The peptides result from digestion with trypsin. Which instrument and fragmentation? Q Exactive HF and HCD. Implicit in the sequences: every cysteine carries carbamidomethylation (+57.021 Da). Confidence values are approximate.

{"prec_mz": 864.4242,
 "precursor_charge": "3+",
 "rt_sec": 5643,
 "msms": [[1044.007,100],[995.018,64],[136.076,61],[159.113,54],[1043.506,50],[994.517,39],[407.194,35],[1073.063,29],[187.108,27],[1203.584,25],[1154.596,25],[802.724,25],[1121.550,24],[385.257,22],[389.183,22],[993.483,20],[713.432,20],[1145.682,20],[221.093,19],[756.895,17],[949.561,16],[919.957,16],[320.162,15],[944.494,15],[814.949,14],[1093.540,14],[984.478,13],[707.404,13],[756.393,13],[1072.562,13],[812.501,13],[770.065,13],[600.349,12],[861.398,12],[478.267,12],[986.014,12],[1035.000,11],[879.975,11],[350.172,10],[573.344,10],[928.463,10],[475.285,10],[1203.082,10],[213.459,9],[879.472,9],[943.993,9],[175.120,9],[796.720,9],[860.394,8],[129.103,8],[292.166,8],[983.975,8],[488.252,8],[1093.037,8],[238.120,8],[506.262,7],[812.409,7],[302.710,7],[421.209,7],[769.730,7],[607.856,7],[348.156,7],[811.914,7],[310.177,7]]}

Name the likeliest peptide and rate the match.
SVYGVTEESQAQS(+79.97)PVHVLSQPIR - firm, 99%

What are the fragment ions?
* 136.076 = Imm-Y
* 159.113 = a(2)
* 175.120 = y(1)
* 187.108 = b(2)
* 221.093 = internal YG
* 292.166 = y(5)-NH3^2
* 320.162 = internal VYG
* 350.172 = b(3)
* 385.257 = y(3)
* 389.183 = b(4)-H2O
* 407.194 = b(4)
* 421.209 = internal YGVT
* 475.285 = y(8)^2
* 478.267 = a(5)
* 488.252 = b(5)-H2O
* 506.262 = b(5)
* 573.344 = y(10)^2
* 600.349 = y(5)
* 607.856 = y(11)-H3PO4^2
* 707.404 = y(13)-H3PO4^2
* 713.432 = y(6)
* 756.393 = y(13)^2
* 756.895 = y(13)^2 13C
* 811.914 = y(14)-NH3^2
* 812.409 = y(14)-NH3^2 13C
* 812.501 = y(7)
* 814.949 = y(15)-H3PO4^2
* 879.472 = y(16)-H3PO4^2
* 879.975 = y(16)-H3PO4^2 13C
* 928.463 = y(16)^2
* 943.993 = y(17)-H3PO4^2
* 944.494 = y(17)-H3PO4^2 13C
* 949.561 = y(8)
* 983.975 = y(17)-H2O^2
* 984.478 = y(17)-H2O^2 13C
* 994.517 = y(18)-H3PO4^2
* 995.018 = y(18)-H3PO4^2 13C
* 1035.000 = y(18)-NH3^2
* 1043.506 = y(18)^2
* 1044.007 = y(18)^2 13C
* 1072.562 = y(20)-H3PO4^2
* 1073.063 = y(20)-H3PO4^2 13C
* 1093.037 = y(19)^2
* 1093.540 = y(19)^2 13C
* 1121.550 = y(20)^2
* 1145.682 = y(10)
* 1203.082 = y(21)^2
* 1203.584 = y(21)^2 13C

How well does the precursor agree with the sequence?
Error +3.1 ppm vs. calculated m/z 864.4216.

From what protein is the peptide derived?
Regulator of G-protein signaling 6 (RGS6, P49758), residues 232 to 254.

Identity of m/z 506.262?
It is b(5) at m/z 506.262: the first 5 residues (SVYGV), charge 1+.